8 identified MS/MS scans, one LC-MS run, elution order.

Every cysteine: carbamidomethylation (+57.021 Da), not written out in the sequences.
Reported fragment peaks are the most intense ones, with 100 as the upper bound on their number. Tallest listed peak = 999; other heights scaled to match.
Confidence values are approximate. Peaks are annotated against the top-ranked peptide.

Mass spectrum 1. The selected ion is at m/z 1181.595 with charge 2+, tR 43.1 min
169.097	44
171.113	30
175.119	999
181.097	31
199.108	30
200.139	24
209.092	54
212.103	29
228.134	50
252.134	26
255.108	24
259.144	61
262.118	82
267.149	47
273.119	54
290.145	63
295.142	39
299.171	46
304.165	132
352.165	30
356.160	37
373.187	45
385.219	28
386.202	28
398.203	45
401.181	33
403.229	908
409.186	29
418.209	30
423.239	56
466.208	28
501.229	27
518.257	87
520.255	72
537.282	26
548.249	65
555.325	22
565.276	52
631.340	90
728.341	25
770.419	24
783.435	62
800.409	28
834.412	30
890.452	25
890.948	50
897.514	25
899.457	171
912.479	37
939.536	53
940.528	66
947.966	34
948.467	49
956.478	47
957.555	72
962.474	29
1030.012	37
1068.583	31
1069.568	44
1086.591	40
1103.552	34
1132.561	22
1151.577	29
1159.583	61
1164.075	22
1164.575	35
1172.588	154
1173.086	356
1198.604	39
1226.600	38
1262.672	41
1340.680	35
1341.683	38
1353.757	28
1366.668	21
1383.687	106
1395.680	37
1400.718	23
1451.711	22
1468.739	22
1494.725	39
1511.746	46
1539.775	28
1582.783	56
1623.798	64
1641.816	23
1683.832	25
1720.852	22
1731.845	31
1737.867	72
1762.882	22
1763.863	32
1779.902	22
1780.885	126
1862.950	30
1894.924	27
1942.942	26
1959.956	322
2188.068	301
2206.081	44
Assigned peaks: 175.119: y1; 290.145: y2; 403.229: y3; 518.257: y4; 631.340: y5; 957.555: y8; 1086.591: y9; 1400.718: y12; 800.409: y14^2; 899.457: y16^2; 956.478: y17^2; 1030.012: y18^2; 2206.081: y19; 1103.552: y19^2; 304.165: b3; 565.276: b5; 834.412: b8; 962.474: b9; 1731.845: b16; 1959.956: b18; 2188.068: b20; 273.119: y2-NH3; 385.219: y3-H2O; 386.202: y3-NH3; 501.229: y4-NH3; 770.419: y6-NH3; 939.536: y8-H2O; 940.528: y8-NH3; 1068.583: y9-H2O; 1069.568: y9-NH3; 1198.604: y10-NH3; 1383.687: y12-NH3; 1511.746: y13-NH3; 1582.783: y14-NH3; 1683.832: y15-NH3; 1779.902: y16-H2O; 1780.885: y16-NH3; 890.452: y16-H2O^2; 890.948: y16-NH3^2; 1894.924: y17-NH3; 947.966: y17-NH3^2; 548.249: b5-NH3; 1942.942: b18-NH3; 537.282: a5; 1172.588: precursor-H2O^2; 1173.086: precursor-NH3^2; 171.113: internal-GL; 181.097: internal-PT-H2O; 199.108: internal-PT; 212.103: internal-NP; 262.118: internal-FN; 267.149: internal-FF-CO; 295.142: internal-FF; 352.165: internal-GFF; 398.203: internal-PTAQ; 409.186: internal-FFN; 466.208: internal-GFFN; 948.467: y17-NH3^2+i
Call: VGFFNPTAQGQEEGLRLDLDR (confidence 99%)
Molecular formula: C103H160N30O34

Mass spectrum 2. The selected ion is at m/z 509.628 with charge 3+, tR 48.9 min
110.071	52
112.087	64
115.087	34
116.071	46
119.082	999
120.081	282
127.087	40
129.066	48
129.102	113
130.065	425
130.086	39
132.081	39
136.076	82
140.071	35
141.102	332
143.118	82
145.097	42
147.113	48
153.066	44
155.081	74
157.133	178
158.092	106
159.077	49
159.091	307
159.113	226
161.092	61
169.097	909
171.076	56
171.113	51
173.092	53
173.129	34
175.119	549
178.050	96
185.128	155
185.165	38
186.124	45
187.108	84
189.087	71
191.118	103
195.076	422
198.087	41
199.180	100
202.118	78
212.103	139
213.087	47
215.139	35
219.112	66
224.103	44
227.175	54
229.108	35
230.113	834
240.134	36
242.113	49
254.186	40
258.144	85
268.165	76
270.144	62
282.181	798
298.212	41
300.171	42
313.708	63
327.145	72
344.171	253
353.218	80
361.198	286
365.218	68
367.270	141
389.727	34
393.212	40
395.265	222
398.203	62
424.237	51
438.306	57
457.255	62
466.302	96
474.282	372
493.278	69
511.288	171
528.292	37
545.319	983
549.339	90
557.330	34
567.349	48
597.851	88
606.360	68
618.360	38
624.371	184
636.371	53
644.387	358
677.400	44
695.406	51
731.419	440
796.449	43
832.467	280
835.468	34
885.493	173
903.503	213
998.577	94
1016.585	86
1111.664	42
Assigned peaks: 175.119: y1; 361.198: y2; 474.282: y3; 545.319: y4; 644.387: y5; 731.419: y6; 832.467: y7; 903.503: y8; 1016.585: y9; 230.113: b2; 398.203: b4; 511.288: b5; 624.371: b6; 695.406: b7; 796.449: b8; 158.092: y1-NH3; 344.171: y2-NH3; 457.255: y3-NH3; 528.292: y4-NH3; 885.493: y8-H2O; 998.577: y9-H2O; 1111.664: y10-H2O; 212.103: b2-H2O; 213.087: b2-NH3; 493.278: b5-H2O; 606.360: b6-H2O; 677.400: b7-H2O; 202.118: a2; 141.102: internal-PA-CO; 143.118: internal-VA-CO; 145.097: internal-AT-CO; 155.081: internal-AT-H2O; 157.133: internal-AL-CO; 159.113: internal-SV-CO; 161.092: internal-TS-CO; 169.097: internal-PA; 171.076: internal-TS-H2O; 171.113: internal-VA; 173.092: internal-AT; 185.128: internal-AL; 187.108: internal-SV; 189.087: internal-TS; 199.180: internal-LL-CO; 227.175: internal-LL; 240.134: internal-SVA-H2O; 258.144: internal-SVA; 282.181: internal-PAL; 298.212: internal-ALL; 300.171: internal-LW; 395.265: internal-PALL; 466.302: internal-PALLA; 567.349: internal-PALLAT; 112.087: R-NH3 immonium; 159.091: W immonium
Call: TQPALLATSVALWR (confidence 99%)
Molecular formula: C70H115N19O19

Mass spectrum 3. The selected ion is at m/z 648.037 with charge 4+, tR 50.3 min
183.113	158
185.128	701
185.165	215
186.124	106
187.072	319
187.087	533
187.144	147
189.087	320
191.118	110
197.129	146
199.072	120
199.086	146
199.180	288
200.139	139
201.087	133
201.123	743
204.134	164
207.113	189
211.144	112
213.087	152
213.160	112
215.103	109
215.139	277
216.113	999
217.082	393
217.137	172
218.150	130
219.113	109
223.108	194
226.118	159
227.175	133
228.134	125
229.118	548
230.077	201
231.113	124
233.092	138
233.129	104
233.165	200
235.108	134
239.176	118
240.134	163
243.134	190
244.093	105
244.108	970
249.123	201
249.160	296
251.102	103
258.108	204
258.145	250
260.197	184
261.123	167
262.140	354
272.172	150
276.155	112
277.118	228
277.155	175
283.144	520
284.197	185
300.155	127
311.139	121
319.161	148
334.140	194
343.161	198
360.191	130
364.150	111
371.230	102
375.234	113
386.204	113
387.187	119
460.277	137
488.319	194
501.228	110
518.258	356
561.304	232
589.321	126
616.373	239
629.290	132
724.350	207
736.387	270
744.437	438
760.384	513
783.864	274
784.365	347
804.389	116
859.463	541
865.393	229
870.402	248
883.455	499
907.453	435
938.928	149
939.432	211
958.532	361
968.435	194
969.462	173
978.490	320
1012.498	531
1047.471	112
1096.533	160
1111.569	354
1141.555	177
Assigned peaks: 262.140: y2; 561.304: y4; 968.435: y7; 1096.533: y8; 783.864: y12^2; 865.393: y13^2; 938.928: y14^2; 187.072: b2; 334.140: b3; 784.365: y12^2+i; 939.432: y14^2+i
Call: EGFYSEFYGFEHKYEDWLDK (confidence 90%)
Molecular formula: C124H157N25O37

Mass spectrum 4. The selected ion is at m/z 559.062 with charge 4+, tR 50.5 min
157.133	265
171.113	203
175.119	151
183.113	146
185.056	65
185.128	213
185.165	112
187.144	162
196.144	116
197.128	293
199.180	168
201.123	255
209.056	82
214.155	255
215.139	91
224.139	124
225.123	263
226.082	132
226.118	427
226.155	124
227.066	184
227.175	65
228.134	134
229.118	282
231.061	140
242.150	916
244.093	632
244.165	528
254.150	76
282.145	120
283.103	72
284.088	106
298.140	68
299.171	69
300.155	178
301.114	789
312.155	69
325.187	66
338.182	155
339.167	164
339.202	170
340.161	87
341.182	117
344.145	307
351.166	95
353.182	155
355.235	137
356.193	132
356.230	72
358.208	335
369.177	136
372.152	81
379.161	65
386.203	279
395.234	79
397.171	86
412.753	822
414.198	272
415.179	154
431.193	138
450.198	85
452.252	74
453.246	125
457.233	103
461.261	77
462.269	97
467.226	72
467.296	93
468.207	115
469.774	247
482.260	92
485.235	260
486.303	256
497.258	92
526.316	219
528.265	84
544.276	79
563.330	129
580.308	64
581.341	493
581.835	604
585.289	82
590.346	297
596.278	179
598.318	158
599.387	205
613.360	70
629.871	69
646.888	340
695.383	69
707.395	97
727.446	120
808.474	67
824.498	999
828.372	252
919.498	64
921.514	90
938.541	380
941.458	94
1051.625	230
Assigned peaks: 244.165: y2; 358.208: y3; 486.303: y4; 599.387: y5; 727.446: y6; 824.498: y7; 412.753: y7^2; 938.541: y8; 469.774: y8^2; 1051.625: y9; 526.316: y9^2; 590.346: y10^2; 646.888: y11^2; 244.093: b2; 301.114: b3; 414.198: b4; 485.235: b5; 598.318: b6; 828.372: b8; 941.458: b9; 226.155: y2-H2O; 341.182: y3-NH3; 921.514: y8-NH3; 461.261: y8-NH3^2; 581.835: y10-NH3^2; 226.082: b2-H2O; 227.066: b2-NH3; 283.103: b3-H2O; 284.088: b3-NH3; 397.171: b4-NH3; 467.226: b5-H2O; 468.207: b5-NH3; 580.308: b6-H2O; 386.203: a4; 157.133: internal-IA-CO; 171.113: internal-GI; 185.128: internal-IA; 199.180: internal-LL-CO; 201.123: internal-LD-CO; 214.155: internal-LQ-CO; 226.118: internal-PQ; 227.175: internal-LL; 228.134: internal-LN; 229.118: internal-LD; 231.061: internal-DD; 242.150: internal-LQ; 299.171: internal-QGI; 300.155: internal-ALD; 325.187: internal-LNP; 339.202: internal-PQI; 340.161: internal-NPQ; 344.145: internal-LDD; 355.235: internal-LLQ; 356.193: internal-QLN; 356.230: internal-IKN; 415.179: internal-ALDD; 453.246: internal-QLNP; 467.296: internal-PQIK; 581.341: internal-PQIKN
Call: DQGIALDDLLQLNPQIKNPK (confidence 99%)
Molecular formula: C98H165N27O32

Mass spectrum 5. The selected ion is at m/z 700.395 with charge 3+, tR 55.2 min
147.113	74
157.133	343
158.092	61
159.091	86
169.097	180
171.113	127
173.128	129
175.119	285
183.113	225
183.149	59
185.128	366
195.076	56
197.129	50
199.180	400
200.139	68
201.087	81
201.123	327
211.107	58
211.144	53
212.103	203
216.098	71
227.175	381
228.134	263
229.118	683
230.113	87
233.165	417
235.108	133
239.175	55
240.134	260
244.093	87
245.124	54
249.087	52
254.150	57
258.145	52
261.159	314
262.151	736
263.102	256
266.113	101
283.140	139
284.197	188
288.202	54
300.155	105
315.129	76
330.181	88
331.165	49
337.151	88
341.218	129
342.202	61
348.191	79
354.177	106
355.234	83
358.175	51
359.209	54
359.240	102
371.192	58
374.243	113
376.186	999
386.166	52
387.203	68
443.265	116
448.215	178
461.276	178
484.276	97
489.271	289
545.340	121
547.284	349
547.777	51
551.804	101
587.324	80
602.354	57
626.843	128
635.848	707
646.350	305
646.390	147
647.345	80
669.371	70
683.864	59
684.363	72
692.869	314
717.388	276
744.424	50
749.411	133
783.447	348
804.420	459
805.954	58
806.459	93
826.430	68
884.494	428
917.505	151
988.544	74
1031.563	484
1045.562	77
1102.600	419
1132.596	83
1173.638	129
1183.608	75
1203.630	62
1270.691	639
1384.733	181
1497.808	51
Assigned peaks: 175.119: y1; 288.202: y2; 359.240: y3; 545.340: y5; 646.390: y6; 783.447: y7; 884.494: y8; 1031.563: y9; 1102.600: y10; 551.804: y10^2; 1173.638: y11; 587.324: y11^2; 1270.691: y12; 635.848: y12^2; 1384.733: y13; 692.869: y13^2; 1497.808: y14; 749.411: y14^2; 805.954: y15^2; 229.118: b2; 376.186: b3; 489.271: b4; 602.354: b5; 158.092: y1-NH3; 626.843: y12-H2O^2; 683.864: y13-H2O^2; 684.363: y13-NH3^2; 211.107: b2-H2O; 358.175: b3-H2O; 201.123: a2; 348.191: a3; 461.276: a4; 157.133: internal-AL-CO; 169.097: internal-PA; 171.113: internal-VA; 185.128: internal-AL; 199.180: internal-II-CO; 200.139: internal-IN-CO; 212.103: internal-NP; 227.175: internal-II; 228.134: internal-IN; 233.165: internal-FI-CO; 235.108: internal-DF-CO; 240.134: internal-PAA; 258.145: internal-SVA; 261.159: internal-FI; 263.102: internal-DF; 283.140: internal-NPA; 284.197: internal-VAL; 341.218: internal-IIN; 354.177: internal-NPAA; 374.243: internal-FII; 387.203: internal-PAAF; 806.459: y15^2+i
Call: IDFIIINPAAFTHTSVALR (confidence 99%)
Molecular formula: C98H155N25O26

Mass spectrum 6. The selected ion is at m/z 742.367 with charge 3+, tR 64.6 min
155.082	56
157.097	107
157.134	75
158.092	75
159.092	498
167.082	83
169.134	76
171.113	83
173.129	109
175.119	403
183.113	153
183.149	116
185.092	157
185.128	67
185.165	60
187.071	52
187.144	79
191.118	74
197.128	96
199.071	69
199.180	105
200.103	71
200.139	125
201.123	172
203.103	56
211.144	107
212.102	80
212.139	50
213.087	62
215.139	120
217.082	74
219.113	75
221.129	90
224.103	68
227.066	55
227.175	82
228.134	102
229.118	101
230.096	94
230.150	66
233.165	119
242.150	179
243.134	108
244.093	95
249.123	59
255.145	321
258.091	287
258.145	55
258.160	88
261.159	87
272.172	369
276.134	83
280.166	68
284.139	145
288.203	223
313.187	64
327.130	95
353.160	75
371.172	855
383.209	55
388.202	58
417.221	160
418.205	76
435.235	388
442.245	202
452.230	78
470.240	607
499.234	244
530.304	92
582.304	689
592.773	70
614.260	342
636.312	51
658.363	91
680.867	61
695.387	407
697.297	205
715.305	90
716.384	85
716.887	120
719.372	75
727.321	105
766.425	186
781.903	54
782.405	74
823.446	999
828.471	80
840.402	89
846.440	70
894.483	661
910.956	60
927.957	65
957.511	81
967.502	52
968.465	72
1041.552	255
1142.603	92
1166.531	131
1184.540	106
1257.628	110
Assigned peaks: 175.119: y1; 272.172: y2; 435.235: y3; 582.304: y4; 695.387: y5; 766.425: y6; 823.446: y7; 894.483: y8; 1041.552: y9; 1142.603: y10; 1257.628: y11; 927.957: y16^2; 185.092: b2; 371.172: b3; 470.240: b4; 727.321: b6; 840.402: b7; 968.465: b8; 1184.540: b10; 158.092: y1-NH3; 255.145: y2-NH3; 418.205: y3-NH3; 167.082: b2-H2O; 353.160: b3-H2O; 452.230: b4-H2O; 1166.531: b10-H2O; 157.097: a2; 442.245: a4; 157.134: internal-AL-CO; 169.134: internal-VP-CO; 185.128: internal-AL; 191.118: internal-FA-CO; 197.128: internal-VP; 199.071: internal-DT-H2O; 200.103: internal-AGA; 217.082: internal-DT; 219.113: internal-FA; 221.129: internal-TF-CO; 230.096: internal-PC-CO; 233.165: internal-LF-CO; 242.150: internal-LQ; 244.093: internal-QD; 249.123: internal-TF; 258.091: internal-PC; 261.159: internal-LF; 276.134: internal-FAG; 284.139: internal-PW; 313.187: internal-AGAL; 383.209: internal-PWV; 499.234: internal-PCLQ; 614.260: internal-PCLQD; 715.305: internal-PCLQDT; 159.092: W immonium
Call: SPWVPCLQDTFAGALFYPR (confidence 99%)
Molecular formula: C105H149N25O27S

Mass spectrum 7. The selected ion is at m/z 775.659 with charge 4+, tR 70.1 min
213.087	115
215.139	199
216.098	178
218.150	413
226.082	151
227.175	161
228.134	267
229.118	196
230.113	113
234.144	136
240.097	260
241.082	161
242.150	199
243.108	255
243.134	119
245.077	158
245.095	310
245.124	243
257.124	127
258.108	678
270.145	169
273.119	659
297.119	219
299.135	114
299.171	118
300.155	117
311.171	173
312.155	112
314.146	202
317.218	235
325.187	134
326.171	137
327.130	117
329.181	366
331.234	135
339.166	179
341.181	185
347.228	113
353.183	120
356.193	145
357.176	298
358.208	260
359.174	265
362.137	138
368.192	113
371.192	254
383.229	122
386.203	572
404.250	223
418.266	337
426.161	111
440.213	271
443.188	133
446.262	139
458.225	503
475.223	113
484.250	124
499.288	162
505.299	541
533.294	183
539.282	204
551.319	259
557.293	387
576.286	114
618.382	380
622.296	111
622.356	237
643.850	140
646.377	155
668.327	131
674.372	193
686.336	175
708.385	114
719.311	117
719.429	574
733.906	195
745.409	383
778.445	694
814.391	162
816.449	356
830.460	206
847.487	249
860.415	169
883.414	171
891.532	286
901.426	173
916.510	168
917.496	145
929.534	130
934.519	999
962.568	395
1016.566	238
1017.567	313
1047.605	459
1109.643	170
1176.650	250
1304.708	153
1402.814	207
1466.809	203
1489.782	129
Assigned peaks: 218.150: y2; 331.234: y3; 418.266: y4; 505.299: y5; 618.382: y6; 719.429: y7; 847.487: y8; 934.519: y9; 1047.605: y10; 1176.650: y11; 1304.708: y12; 1489.782: y14; 329.181: b3; 458.225: b4; 557.293: b5; 686.336: b6; 814.391: b7; 901.426: b8; 916.510: y9-H2O; 917.496: y9-NH3; 643.850: y12-H2O^2; 311.171: b3-H2O; 312.155: b3-NH3; 440.213: b4-H2O; 539.282: b5-H2O; 668.327: b6-H2O; 883.414: b8-H2O; 228.134: internal-GIG; 242.150: internal-AGI; 257.124: internal-QAG; 299.171: internal-IGQ; 314.146: internal-NQA; 339.166: internal-QEV-H2O; 353.183: internal-LQE-H2O; 356.193: internal-LNQ; 357.176: internal-QEV; 371.192: internal-LQE; 443.188: internal-GQQE
Call: SLQEVEQSLLNQAGIGQQELSQTLSSIAK (confidence 99%)
Molecular formula: C131H223N37O49

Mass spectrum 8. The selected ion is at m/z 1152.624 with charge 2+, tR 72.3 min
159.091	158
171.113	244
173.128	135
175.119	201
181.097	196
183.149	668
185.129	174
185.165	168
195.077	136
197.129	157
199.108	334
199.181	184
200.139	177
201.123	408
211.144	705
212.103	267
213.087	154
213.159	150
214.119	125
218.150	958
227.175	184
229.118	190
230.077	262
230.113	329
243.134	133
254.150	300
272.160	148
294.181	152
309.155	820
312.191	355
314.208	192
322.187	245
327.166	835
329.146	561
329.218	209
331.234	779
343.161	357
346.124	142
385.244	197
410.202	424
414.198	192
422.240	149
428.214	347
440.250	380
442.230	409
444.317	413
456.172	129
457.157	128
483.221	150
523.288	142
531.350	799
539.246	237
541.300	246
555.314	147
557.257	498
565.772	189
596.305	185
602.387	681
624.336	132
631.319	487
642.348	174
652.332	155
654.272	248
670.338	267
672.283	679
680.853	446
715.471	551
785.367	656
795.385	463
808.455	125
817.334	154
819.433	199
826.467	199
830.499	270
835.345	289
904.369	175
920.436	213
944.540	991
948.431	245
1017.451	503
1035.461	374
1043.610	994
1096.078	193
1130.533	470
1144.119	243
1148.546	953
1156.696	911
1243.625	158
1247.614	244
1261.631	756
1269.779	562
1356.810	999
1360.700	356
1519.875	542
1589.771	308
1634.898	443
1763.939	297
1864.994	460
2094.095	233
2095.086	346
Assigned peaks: 218.150: y2; 331.234: y3; 444.317: y4; 531.350: y5; 602.387: y6; 715.471: y7; 830.499: y8; 944.540: y9; 1043.610: y10; 1156.696: y11; 1269.779: y12; 1356.810: y13; 1519.875: y14; 1634.898: y15; 1763.939: y16; 1864.994: y17; 2094.095: y19; 1096.078: y20^2; 211.144: b2; 312.191: b3; 440.250: b4; 541.300: b5; 670.338: b6; 785.367: b7; 948.431: b8; 1035.461: b9; 1148.546: b10; 1261.631: b11; 1360.700: b12; 1589.771: b14; 200.139: y2-H2O; 201.123: y2-NH3; 314.208: y3-NH3; 294.181: b3-H2O; 422.240: b4-H2O; 523.288: b5-H2O; 652.332: b6-H2O; 1017.451: b9-H2O; 1130.533: b10-H2O; 1243.625: b11-H2O; 183.149: a2; 642.348: a6; 920.436: a8; 171.113: internal-PT-CO; 181.097: internal-PT-H2O; 185.129: internal-IA; 185.165: internal-LV-CO; 199.108: internal-PT; 199.181: internal-LL-CO; 212.103: internal-TQ-H2O; 213.159: internal-LV; 214.119: internal-VN; 227.175: internal-LL; 229.118: internal-DI; 230.077: internal-ND; 230.113: internal-TQ; 254.150: internal-IAS-H2O; 272.160: internal-IAS; 309.155: internal-PTQ-H2O; 327.166: internal-PTQ; 329.146: internal-VND; 343.161: internal-NDI; 346.124: internal-TED; 385.244: internal-IASL; 414.198: internal-NDIA; 428.214: internal-PTQT; 442.230: internal-LVND; 557.257: internal-PTQTE; 672.283: internal-PTQTED; 2095.086: y19+i
Call: IPTQTEDYSLLVNDIASLIAK (confidence 99%)
Molecular formula: C103H170N24O35

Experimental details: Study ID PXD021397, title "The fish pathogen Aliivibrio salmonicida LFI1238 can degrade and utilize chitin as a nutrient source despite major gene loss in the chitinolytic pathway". In terms of species, the sample is from Aliivibrio salmonicida LFI1238. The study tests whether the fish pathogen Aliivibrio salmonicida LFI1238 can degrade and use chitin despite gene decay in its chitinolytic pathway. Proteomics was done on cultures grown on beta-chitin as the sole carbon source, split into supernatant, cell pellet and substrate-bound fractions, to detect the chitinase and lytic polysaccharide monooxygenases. Experimental condition: strain: LFI1238; medium: minimal medium with 1% beta-chitin as sole carbon source; time: mid-exponential phase. Proteolysis: trypsin. MS/MS on Q Exactive, fragmentation by HCD.